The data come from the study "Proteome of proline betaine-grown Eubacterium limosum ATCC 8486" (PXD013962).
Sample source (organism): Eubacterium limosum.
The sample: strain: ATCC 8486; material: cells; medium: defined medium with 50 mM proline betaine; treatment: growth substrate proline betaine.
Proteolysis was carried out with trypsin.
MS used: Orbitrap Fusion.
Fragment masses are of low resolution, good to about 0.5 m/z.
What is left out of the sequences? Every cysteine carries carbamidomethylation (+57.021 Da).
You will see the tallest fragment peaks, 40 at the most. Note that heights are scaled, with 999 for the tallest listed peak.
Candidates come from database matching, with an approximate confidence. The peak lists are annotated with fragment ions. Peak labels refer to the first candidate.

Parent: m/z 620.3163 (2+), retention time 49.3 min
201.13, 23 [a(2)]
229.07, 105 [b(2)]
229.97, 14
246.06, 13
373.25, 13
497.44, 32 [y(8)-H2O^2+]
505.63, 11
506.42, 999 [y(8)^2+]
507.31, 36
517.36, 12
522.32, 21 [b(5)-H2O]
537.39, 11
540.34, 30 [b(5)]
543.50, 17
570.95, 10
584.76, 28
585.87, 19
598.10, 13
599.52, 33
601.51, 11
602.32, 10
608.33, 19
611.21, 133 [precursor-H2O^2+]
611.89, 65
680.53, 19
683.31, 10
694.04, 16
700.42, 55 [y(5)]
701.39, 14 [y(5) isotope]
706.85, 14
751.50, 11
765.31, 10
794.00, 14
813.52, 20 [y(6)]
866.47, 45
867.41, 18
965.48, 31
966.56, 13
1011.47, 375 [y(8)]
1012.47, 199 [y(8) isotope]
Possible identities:
1. VEPTIYEFNK, very strong, 99%
Molecular formula: C58H86N12O18
Intensity explained: 79%
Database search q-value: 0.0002
Measured neutral mass: 1238.618 Da
Residues whose order the peaks leave open: V1-E2, P3-T4, Y6-K10